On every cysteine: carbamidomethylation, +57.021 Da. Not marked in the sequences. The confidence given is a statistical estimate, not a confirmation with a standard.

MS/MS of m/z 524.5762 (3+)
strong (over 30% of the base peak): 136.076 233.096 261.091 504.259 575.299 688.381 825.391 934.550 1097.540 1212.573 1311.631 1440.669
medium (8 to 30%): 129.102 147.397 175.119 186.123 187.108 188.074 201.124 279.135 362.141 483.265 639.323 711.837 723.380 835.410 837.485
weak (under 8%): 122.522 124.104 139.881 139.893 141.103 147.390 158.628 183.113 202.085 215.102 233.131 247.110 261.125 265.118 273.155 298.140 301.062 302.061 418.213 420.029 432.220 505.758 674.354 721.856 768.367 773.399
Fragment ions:
m/z 136.076: imm Y
m/z 186.123: internal GK
m/z 187.108: internal VD-CO
m/z 215.102: internal VD
m/z 233.096: a2
m/z 261.091: b2
m/z 261.125: y2-H2O
m/z 273.155: internal SGK
m/z 279.135: y2
m/z 418.213: y3-NH3
m/z 505.758: y9++
m/z 639.323: y5
m/z 711.837: y13-H2O++
m/z 768.367: y6
m/z 825.391: y7
m/z 1097.540: y10
m/z 1212.573: y11
m/z 1311.631: y12
m/z 1440.669: y13
Top candidate: MEVDSGKGEGFRPY [0.99]
Modifications: none
Chemical formula: C68H102N18O23S
Theoretical neutral mass: 1570.7086 Da
Precursor error: -1.2 ppm
Explained intensity: 58%
Measured neutral mass: 1570.707 Da
Peptide ends: one end was not made by the enzyme

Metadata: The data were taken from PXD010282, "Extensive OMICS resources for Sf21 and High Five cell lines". Species listed for the study: Spodoptera frugiperda and Trichoplusia ni. Experimental condition: strain: High Five; material: cells; extract: tryptic peptides, high pH reversed-phase prefractionated; method: MaxQuant Andromeda peak list, HCD FTMS. Proteins were cut into peptides with trypsin. These are deconvoluted peaks, so an ion of higher charge, the precursor included, can appear at its 1+ m/z.